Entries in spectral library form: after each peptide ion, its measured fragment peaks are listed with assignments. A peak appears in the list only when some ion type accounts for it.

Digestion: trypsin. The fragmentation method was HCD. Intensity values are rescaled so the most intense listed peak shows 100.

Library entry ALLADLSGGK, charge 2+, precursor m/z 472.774
* [760.423, 44] [y8]
* [647.338, 49] [y7]
* [576.300, 21] [y6]
* [461.276, 20] [y5]
* [348.189, 25] [y4]
* [261.158, 21] [y3]
* [185.129, 55] [b2]
* [157.134, 100] [a2]
* [147.114, 40] [y1]
* [130.087, 11] [y1-NH3]
* [129.103, 30] [y1-H2O]
Certainty: 0.99